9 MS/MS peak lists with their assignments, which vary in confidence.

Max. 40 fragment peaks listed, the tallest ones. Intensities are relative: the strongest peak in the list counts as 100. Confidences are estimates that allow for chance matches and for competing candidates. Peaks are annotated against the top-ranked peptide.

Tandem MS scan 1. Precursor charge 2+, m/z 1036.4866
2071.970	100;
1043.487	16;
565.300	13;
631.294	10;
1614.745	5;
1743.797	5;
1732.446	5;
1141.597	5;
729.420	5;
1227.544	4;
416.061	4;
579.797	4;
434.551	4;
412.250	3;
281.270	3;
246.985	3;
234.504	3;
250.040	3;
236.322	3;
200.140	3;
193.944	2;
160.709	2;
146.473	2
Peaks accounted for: {"y5": 631.294, "y9": 1043.487, "y15": 1743.797, "b2 +AK": 200.140, "precursor": 2071.970}
First choice: AKEVENEQTPVSEPEEEK (prob. 60%) or something else (prob. 40%)

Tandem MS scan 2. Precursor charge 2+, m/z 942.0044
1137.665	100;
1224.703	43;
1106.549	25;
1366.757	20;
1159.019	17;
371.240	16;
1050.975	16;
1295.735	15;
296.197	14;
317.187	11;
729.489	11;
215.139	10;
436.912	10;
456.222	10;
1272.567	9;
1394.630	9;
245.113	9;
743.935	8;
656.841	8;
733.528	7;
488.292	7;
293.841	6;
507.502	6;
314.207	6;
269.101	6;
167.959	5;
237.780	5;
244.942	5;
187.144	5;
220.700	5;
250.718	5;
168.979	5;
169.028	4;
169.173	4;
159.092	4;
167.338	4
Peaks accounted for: {"y11": 1137.665, "y12 +S": 1224.703, "y13 +A": 1295.735, "y14 +A": 1366.757, "imm. W": 159.092}
First choice: ASWTAAASPLPEGILGSVR (prob. 60%) or something else (prob. 40%)

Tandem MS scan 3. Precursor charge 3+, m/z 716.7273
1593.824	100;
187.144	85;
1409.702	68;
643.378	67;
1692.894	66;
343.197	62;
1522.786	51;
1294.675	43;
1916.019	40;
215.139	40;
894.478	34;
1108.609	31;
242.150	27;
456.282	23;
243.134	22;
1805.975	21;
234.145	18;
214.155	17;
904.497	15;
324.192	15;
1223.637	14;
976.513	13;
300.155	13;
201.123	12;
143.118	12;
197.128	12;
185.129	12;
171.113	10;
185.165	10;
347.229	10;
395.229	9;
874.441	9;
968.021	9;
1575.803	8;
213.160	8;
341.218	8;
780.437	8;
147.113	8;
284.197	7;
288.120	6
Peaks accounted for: {"y1 +K": 147.113, "y2 +S": 234.145, "y3 +L": 347.229, "y6 +PAQ": 643.378, "y7 +H": 780.437, "y8 +N": 894.478, "y10 +TI": 1108.609, "y11 +D": 1223.637, "y12 +A": 1294.675, "y13 +D": 1409.702, "y14 +L": 1522.786, "y15 +A": 1593.824, "y16 +V": 1692.894, "y17 +L": 1805.975, "b2 +TL": 215.139, "b3 +Q": 343.197, "b4 +L": 456.282, "y15-H2O": 1575.803, "y18-H2O": 1916.019, "b2-H2O": 197.128, "a2": 187.144, "VA-CO internal": 143.118, "VA internal": 171.113, "AL internal": 185.129, "LV-CO internal": 185.165, "LS internal": 201.123, "LV internal": 213.160, "LQ-CO internal": 214.155, "LQ internal": 242.150, "LVA internal": 284.197, "ADT internal": 288.120, "ALD internal": 300.155, "QLV internal": 341.218}
First choice: TLQLVALDADTINHPAQLSK (prob. 99%)
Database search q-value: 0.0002

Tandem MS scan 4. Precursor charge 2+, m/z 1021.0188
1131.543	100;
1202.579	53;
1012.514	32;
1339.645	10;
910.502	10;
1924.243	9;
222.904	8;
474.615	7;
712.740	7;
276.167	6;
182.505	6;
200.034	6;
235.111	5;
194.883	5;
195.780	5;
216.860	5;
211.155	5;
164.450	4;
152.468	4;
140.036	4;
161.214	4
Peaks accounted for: {"y2 +TR": 276.167, "y10": 1131.543, "y11 +A": 1202.579, "y12 +H": 1339.645, "b9": 910.502, "precursor-NH3^2+": 1012.514}
First choice: IATITTTHAPSQQGTQETR (prob. 60%) or something else (prob. 40%)

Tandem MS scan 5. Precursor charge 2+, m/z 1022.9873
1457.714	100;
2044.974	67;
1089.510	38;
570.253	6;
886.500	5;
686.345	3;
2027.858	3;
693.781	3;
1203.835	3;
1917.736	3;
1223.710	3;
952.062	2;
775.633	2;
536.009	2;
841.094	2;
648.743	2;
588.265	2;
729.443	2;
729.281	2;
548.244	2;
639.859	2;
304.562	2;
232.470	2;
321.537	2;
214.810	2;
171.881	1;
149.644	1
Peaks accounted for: {"y10": 1089.510, "y14": 1457.714, "b7": 588.265, "b7-H2O": 570.253, "precursor": 2044.974}
First choice: GEGGTSVPASLPGGSKEEEEK (prob. 60%) or something else (prob. 40%)

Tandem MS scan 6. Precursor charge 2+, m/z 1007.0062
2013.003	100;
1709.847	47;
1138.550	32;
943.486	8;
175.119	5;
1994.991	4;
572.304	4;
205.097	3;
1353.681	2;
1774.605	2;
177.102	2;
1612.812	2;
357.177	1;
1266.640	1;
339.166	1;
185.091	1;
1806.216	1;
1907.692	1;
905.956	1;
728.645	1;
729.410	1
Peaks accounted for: {"y1 +R": 175.119, "y10": 1138.550, "y11 +K": 1266.640, "y12 +S": 1353.681, "y16": 1709.847, "b2 +GF": 205.097, "y5-NH3": 572.304, "a2": 177.102, "precursor": 2013.003, "PS internal": 185.091, "PSAT internal": 357.177}
First choice: GFVPSATSKPEGHESLVDR (prob. 90%)
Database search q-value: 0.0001

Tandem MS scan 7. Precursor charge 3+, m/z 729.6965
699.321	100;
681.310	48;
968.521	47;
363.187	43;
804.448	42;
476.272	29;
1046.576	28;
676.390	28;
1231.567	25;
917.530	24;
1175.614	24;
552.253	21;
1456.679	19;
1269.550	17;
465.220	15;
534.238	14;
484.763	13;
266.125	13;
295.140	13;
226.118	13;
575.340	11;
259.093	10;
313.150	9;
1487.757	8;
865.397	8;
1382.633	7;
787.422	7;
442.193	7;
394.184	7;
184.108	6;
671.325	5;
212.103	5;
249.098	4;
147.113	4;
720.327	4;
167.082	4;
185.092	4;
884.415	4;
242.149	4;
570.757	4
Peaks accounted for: {"y1 +K": 147.113, "y3 +SE": 363.187, "y4 +I": 476.272, "y5 +V": 575.340, "y6 +T": 676.390, "y7 +Q": 804.448, "y8 +L": 917.530, "y9 +E": 1046.576, "y10 +E": 1175.614, "y13 +PSQ": 1487.757, "b2 +HQ": 266.125, "b3 +Q": 394.184, "b4 +A": 465.220, "b5 +S": 552.253, "b6 +F": 699.321, "b10^2+": 570.757, "b11 +E": 1269.550, "b12 +L": 1382.633, "y7-NH3": 787.422, "b2-NH3": 249.098, "b5-H2O": 534.238, "b6-H2O": 681.310, "b8-H2O": 865.397, "a6": 671.325, "PS-H2O internal": 167.082, "PS internal": 185.092, "LQ internal": 242.149, "EE internal": 259.093, "PSQ-H2O internal": 295.140, "PSQ internal": 313.150, "PSQE internal": 442.193}
First choice: HQQASFPSQEELQTVISEK as its M+1 isotope (prob. 90%)

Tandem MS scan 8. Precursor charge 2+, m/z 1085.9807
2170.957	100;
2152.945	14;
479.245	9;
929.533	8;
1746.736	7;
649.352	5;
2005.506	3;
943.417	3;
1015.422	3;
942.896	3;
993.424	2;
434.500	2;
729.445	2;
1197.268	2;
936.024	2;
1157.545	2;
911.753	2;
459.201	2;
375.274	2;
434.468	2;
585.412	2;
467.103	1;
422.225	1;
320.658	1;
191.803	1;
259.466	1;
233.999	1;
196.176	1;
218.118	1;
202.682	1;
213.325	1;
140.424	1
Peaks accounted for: {"y4": 422.225, "y5 +G": 479.245, "y7 +GI": 649.352, "y17": 1746.736, "b9": 1015.422, "precursor": 2170.957}
First choice: VSTHSQEMDSGAEYGIGSSTK (prob. 90%)
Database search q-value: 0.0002

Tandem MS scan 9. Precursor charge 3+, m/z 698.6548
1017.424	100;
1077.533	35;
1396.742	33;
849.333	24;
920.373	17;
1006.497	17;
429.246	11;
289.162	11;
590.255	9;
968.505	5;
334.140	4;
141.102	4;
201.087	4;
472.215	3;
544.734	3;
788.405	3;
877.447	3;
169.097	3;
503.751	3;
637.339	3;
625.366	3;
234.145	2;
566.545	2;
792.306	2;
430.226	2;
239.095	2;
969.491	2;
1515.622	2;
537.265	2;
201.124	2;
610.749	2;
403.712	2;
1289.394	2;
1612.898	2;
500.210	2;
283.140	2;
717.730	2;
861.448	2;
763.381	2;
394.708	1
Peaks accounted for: {"y3 +GGR": 289.162, "y6 +GED": 590.255, "y8 +SD": 792.306, "y9 +G": 849.333, "y10 +A": 920.373, "y11 +P": 1017.424, "y12^2+ +A": 544.734, "b8^2+": 403.712, "b9 +A": 877.447, "b10 +E": 1006.497, "b10^2+": 503.751, "b11 +A": 1077.533, "y11-H2O^2+": 500.210, "b8-H2O": 788.405, "b8-H2O^2+": 394.708, "b9-H2O^2+": 430.226, "PA-CO internal": 141.102, "PA internal": 169.097, "AE internal": 201.087, "PPAAAE internal": 537.265}
First choice: ESPRPPAAAEAPAGSDGEDGGR (prob. 90%)
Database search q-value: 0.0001

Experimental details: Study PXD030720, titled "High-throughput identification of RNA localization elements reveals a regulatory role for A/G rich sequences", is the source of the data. The sample comes from Mus musculus. The study identifies RNA sequence elements in mouse 3′ UTRs that direct transcripts to neurites, using a massively parallel reporter assay in neuronal cell lines. Proteins binding the identified localization elements were found by pull-down with desthiobiotinylated RNA probes from lysates of differentiated CAD or N2a cells, followed by LC-MS/MS. Protease: trypsin. The peptides were measured on Q Exactive HF. The software merged each recognised isotope cluster into one peak at charge 1.